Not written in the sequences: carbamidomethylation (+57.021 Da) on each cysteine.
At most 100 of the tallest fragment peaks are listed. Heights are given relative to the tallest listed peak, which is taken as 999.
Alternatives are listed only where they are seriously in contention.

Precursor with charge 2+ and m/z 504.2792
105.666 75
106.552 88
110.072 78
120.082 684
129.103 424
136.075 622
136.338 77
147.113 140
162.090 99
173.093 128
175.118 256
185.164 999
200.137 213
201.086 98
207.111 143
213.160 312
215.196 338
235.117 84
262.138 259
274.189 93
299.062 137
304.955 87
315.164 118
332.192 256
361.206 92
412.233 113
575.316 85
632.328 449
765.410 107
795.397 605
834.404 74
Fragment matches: 147.113 y1, 332.192 y3, 575.316 y6, 632.328 y7, 795.397 y8, 213.160 b2, 129.103 y1-H2O, 200.137 y2-H2O, 315.164 y3-NH3, 185.164 a2, 136.075 immonium Y
First choice: VLYGGSVNAK [0.99]
Modified residues: none | Molecular formula: C45H74N12O14 | Calculated monoisotopic mass: 1006.5447 Da | Precursor mass error: -0.9 ppm | Matched intensity: 58% | Protein's organism: Mycobacterium tuberculosis | Precursor neutral mass: 1006.544 Da | Stretches of unproven order: V1-L2, G5-V7, N8-A9

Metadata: The sample comes from Mycobacterium tuberculosis. Proteogenomic and multi-omics characterisation of Mycobacterium tuberculosis strain RUS_B0, a representative of the Beijing B0/W148 cluster, compared with reference strain H37Rv. Label-free proteomics of cultured cells was combined with genome and RNA-seq data to find expression differences, correct gene start sites and identify new genes; the H37Rv proteome came from a separate dataset. Sample conditions: material: cells; medium: Middlebrook 7H9 with OADC; extract: whole-cell lysate, in-gel trypsin digest. The proteins were cleaved with trypsin. Acquisition instrument: Q Exactive.